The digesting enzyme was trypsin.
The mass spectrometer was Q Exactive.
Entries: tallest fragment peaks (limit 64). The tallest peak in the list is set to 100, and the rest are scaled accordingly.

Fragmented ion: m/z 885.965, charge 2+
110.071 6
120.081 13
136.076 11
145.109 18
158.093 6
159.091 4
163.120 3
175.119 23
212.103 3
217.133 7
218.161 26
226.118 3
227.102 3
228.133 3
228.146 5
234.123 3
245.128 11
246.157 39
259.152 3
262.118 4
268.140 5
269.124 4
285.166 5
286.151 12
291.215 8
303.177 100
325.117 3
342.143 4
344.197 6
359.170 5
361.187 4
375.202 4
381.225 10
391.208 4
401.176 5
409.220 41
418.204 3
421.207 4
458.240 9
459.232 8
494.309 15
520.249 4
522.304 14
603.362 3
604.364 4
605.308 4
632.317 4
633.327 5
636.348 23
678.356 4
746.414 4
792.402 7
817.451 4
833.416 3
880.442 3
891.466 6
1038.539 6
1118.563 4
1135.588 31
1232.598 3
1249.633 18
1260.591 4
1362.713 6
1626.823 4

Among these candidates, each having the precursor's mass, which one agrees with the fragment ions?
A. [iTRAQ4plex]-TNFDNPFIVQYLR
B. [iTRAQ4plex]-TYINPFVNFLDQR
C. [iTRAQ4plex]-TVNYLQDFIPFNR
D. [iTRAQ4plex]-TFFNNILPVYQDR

Option B: [iTRAQ4plex]-TYINPFVNFLDQR.

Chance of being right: 0.99
Peak labels: F immonium at 120.081, Y immonium at 136.076, tag ion at 145.109, y1-NH3 at 158.093, y1 at 175.119, internal NP at 212.103, internal PF-CO at 217.133, a1 at 218.161, internal IN at 228.133, internal NF-CO at 234.123, internal PF at 245.128, b1 at 246.157, internal NF at 262.118, y2-H2O at 285.166, y2-NH3 at 286.151, y2 at 303.177, internal PFV at 344.197, internal NPF at 359.170, internal FVN at 361.187, internal NFL at 375.202, a2 at 381.225, b2-H2O at 391.208, y3-NH3 at 401.176, b2 at 409.220, y3 at 418.204, internal NPFV at 458.240, a3 at 494.309, b3 at 522.304, internal PFVNF at 605.308, b4 at 636.348, y5 at 678.356, y6 at 792.402, y7 at 891.466, y8 at 1038.539, y9-NH3 at 1118.563, y9 at 1135.588, y10-NH3 at 1232.598, y10 at 1249.633, y11 at 1362.713